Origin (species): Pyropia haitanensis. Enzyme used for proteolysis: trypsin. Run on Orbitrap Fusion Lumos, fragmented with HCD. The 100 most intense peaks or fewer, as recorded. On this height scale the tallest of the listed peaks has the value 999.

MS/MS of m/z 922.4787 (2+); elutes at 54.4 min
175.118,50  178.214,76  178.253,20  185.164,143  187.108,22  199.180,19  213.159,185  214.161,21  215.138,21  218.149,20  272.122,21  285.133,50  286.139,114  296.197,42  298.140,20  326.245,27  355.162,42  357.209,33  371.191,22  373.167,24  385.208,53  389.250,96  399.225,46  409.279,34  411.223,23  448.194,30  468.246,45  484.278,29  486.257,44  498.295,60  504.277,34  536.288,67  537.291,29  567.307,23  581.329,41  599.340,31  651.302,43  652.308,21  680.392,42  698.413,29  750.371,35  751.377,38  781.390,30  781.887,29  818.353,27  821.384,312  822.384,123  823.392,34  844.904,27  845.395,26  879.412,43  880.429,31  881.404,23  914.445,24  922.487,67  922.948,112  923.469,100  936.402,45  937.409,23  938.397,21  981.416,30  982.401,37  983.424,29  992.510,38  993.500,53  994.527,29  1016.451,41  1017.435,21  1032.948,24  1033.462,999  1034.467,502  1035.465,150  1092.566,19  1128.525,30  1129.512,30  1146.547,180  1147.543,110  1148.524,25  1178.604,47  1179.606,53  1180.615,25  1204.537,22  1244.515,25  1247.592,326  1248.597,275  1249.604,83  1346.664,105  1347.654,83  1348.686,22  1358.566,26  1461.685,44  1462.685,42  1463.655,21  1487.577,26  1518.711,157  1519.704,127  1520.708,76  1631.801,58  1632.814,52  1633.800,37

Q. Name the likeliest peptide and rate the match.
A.
1. VLLGDVTLPDGMEDTLR - 0.99

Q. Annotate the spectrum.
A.
mz,ion
175.118,y1+ +R
389.250,y3+ +TL
504.277,y4+ +D
821.384,y7+ +GME
936.402,y8+ +D
1033.462,y9+ +P
1146.547,y10+ +L
1247.592,y11+ +T
1346.664,y12+ +V
1461.685,y13+ +D
1518.711,y14+ +G
1631.801,y15+ +L
213.159,b2+ +VL
326.245,b3+ +L
498.295,b5+ +GD
698.413,b7+ +VT
1016.451,y9-NH3+
1128.525,y10-H2O+
1129.512,y10-NH3+
680.392,b7-H2O+
185.164,a2+
215.138,internal-TL
272.122,internal-GDV
286.139,internal-LGD
385.208,internal-LGDV
399.225,internal-LLGD
214.161,b2+ isotope
822.384,y7+ isotope
823.392,y7+ 2nd isotope
937.409,y8+ isotope
1034.467,y9+ isotope
1035.465,y9+ 2nd isotope
1147.543,y10+ isotope
1248.597,y11+ isotope
1249.604,y11+ 2nd isotope
1462.685,y13+ isotope
1519.704,y14+ isotope
1520.708,y14+ 2nd isotope
1632.814,y15+ isotope

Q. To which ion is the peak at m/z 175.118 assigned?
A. m/z 175.118, ion y1+, the last residue (R), charge 1+.

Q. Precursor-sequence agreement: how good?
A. That is an error of +1.7 ppm, since the calculated m/z is 922.4771.

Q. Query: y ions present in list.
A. y1, y3, y4, y7, y8, y9, y10, y11, y12, y13, y14 and y15.